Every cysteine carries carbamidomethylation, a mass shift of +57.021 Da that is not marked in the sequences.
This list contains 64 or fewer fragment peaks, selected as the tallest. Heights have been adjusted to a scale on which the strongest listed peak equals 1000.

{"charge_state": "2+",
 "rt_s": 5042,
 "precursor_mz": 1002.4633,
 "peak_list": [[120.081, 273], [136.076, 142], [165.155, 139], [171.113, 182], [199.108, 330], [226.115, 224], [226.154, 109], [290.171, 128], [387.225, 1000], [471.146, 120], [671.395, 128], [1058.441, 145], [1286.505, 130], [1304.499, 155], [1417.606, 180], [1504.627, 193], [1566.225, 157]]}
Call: EESSSGSSHAVMDISLPTGI (high, 90%)
Chemical formula: C82H134N22O34S
Calculated monoisotopic mass: 2002.9154 Da
Mass error: -1.6 ppm
Source protein: Complement C5 (C5, P01031)
Residues: 1413-1432
Measured neutral mass: 2002.912 Da
Termini: one end was not made by the enzyme
Order not shown by the fragments: E1-V11, M12-D13, T18-I20
Identified fragments:
171.11 → y2-H2O
199.11 → internal PT
290.17 → y3
387.23 → y4
1058.44 → b11
1286.51 → b13-H2O
1304.50 → b13
1417.61 → b14
1504.63 → b15

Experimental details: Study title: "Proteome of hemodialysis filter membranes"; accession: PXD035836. Sample source (organism): Homo sapiens. Sample conditions: material: hemodialysis membrane eluate; clinical group: end stage renal disease; treatment: hemodialysis; extract: chaotropic buffer elution; time: day 5; method: Orbitrap Exploris 480 with FAIMS. enzyme=trypsin. The spectra were recorded with HCD fragmentation.